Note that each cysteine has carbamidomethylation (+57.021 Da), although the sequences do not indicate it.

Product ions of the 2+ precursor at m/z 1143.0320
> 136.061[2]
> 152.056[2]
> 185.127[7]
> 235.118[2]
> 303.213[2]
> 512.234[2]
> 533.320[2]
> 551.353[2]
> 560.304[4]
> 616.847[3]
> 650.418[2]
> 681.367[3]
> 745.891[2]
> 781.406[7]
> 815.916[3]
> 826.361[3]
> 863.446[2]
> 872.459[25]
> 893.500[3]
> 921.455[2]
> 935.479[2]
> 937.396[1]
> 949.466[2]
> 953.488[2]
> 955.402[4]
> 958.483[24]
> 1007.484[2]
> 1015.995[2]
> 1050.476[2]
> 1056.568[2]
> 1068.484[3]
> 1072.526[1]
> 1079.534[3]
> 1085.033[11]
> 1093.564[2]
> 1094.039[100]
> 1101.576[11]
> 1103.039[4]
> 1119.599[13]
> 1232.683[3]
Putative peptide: VGDGDLS(ph)AEEIPENEVSLR(+10)R(+10)
Match probability: 99%
Modifications: phosphorylation on S7, a heavy SILAC label on R19 and a heavy SILAC label on R20
Chemical formula: C78[13C]12H150N19[15N]8O39P
Calculated monoisotopic mass: 2284.0487 Da
Error: +0.3 ppm
Share of listed intensity explained: 82%
Cleavages seen: 11 of 19
Source protein: Ribosomal RNA processing protein 1 homolog B (RRP1B, Q14684)
Organism: Homo sapiens
Observed mass: 2284.049 Da
Residues whose order the peaks leave open: V1-D3, G4-D5, L6-S7, P12-E13, N14-E15, S17-R19
Peak labels:
- y1+, 185.127
- y4+, 551.353
- y10++, 616.847
- y5+, 650.418
- y11++, 681.367
- y12++, 745.891
- y13++, 781.406
- y14-H3PO4++, 815.916
- b9-H3PO4+, 826.361
- y15-H3PO4++, 872.459
- y7+, 893.500
- y15++, 921.455
- b10-H3PO4+, 955.402
- y17-H3PO4++, 958.483
- y17++, 1007.484
- y18-H3PO4++, 1015.995
- b11-H3PO4+, 1068.484
- precursor-H3PO4++, 1094.039
- y9-H2O+, 1101.576
- y9+, 1119.599
- y10+, 1232.683

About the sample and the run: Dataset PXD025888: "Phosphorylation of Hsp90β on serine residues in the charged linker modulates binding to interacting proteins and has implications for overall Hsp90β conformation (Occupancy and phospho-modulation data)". The material is from Homo sapiens. Data acquired on Orbitrap Fusion.